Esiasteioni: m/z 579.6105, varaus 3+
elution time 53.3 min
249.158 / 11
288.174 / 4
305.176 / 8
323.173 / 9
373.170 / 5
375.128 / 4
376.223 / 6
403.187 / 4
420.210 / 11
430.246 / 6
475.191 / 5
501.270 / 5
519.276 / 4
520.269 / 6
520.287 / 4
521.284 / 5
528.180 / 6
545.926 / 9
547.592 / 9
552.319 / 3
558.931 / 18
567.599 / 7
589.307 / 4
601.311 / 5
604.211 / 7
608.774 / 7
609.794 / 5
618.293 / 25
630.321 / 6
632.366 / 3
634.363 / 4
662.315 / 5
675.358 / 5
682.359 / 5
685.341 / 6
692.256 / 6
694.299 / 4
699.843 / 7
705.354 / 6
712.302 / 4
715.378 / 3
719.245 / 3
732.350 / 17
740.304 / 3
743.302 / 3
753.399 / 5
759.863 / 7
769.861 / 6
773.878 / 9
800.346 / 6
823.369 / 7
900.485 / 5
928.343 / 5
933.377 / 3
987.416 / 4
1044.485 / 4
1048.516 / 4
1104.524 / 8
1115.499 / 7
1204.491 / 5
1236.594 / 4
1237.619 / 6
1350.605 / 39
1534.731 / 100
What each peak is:
420.210  y4
519.276  y5
632.366  y6
1104.524  y10
618.293  y11^2
1350.605  y12
732.350  y13^2
1534.731  y14
545.926  y15^3
403.187  y4-NH3
501.270  y5-H2O
373.170  int(VN[+0.9840]GT)
376.223  int(YLV)
Shortlist:
#1 TTAIDMGDHYLVN[+0.9840]GTK - 85%
#2 another sequence or form - 15%
Modified residues: deamidation on N13
Error: +0.6 ppm
Explained intensity: 45%
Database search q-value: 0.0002
Observed mass: 1735.810 Da

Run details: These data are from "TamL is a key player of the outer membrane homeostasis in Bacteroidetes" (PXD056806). organism=Flavobacterium johnsoniae. Sample conditions: medium: CYE medium. Cleavage enzyme: trypsin. Instrument | timsTOF Pro.